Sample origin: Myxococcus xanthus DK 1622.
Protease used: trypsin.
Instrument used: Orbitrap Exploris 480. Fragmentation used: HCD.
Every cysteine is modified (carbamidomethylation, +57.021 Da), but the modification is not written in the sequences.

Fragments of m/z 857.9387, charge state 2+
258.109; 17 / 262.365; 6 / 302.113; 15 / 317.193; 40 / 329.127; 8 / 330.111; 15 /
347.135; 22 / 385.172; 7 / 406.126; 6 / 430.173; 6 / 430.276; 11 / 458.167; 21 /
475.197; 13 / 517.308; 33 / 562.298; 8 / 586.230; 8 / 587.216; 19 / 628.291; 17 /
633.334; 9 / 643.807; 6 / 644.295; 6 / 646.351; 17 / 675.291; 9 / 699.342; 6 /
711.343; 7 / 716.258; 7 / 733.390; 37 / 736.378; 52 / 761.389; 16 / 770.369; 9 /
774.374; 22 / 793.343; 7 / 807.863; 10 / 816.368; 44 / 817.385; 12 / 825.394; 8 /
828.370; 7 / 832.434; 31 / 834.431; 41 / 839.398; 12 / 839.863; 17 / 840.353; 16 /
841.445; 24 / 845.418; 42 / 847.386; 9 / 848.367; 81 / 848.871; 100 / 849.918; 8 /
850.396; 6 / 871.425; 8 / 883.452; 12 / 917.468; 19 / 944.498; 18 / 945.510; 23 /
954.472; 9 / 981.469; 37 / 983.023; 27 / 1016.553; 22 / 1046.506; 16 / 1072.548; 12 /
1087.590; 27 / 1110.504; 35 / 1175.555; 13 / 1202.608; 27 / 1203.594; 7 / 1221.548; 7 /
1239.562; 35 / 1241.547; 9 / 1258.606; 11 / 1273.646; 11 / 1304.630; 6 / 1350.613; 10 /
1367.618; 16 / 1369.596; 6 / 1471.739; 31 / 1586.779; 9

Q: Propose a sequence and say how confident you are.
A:
- KDPTADAALAQASQTAR (0.99)

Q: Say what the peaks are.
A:
* 562.298 = y5+
* 633.334 = y6+
* 761.389 = y7+
* 832.434 = y8+
* 945.510 = y9+
* 1016.553 = y10+
* 1087.590 = y11+
* 1202.608 = y12+
* 1273.646 = y13+
* 1471.739 = y15+
* 736.378 = y15++
* 1586.779 = y16+
* 628.291 = b6+
* 699.342 = b7+
* 770.369 = b8+
* 883.452 = b9+
* 954.472 = b10+
* 258.109 = int ADA
* 385.172 = int DPTA

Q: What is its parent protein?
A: Conserved domain protein (MXAN_0751, Q1DEA6), residues 59 to 75.

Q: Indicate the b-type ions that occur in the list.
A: b6, b7, b8, b9 and b10.

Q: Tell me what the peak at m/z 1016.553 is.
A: mz=1016.553; ion=y10+; description=the last 10 residues (ALAQASQTAR), charge 1+

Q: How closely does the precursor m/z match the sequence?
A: A theoretical m/z of 857.9396 puts the error at -1.0 ppm.